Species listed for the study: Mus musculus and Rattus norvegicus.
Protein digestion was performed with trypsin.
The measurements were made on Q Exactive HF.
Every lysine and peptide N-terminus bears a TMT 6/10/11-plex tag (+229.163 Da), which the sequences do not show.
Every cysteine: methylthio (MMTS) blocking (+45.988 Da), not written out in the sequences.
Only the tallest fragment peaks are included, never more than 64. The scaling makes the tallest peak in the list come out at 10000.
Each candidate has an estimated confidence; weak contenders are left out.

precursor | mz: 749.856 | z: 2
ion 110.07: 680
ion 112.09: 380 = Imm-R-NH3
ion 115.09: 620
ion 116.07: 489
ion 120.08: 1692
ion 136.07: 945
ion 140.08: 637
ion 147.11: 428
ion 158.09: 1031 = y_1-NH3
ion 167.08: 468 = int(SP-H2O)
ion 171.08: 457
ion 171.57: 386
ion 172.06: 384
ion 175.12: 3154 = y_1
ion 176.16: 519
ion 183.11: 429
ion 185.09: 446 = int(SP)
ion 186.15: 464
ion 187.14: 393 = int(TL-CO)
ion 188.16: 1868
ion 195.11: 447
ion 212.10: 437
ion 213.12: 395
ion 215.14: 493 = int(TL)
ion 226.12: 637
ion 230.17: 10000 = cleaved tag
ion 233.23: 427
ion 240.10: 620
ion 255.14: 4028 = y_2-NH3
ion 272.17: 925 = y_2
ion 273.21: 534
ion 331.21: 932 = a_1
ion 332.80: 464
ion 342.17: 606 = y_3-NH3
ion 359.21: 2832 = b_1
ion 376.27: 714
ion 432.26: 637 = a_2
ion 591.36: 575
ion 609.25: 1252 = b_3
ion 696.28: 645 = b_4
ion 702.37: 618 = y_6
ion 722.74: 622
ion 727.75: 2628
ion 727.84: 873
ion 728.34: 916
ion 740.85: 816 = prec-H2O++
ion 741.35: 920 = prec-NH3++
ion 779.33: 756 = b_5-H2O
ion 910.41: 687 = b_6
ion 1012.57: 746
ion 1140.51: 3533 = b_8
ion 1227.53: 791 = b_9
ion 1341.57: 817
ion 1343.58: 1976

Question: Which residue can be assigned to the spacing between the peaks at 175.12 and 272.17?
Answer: Observed 97.05, residue mass 97.05, matched to proline (P).

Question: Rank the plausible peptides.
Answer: ETCSTLTESPR, probability 99%

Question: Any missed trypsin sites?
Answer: None.

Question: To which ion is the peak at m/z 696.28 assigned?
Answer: At m/z 696.28 the ion is b_4, which denotes the first 4 residues (ETCS), charge 1+.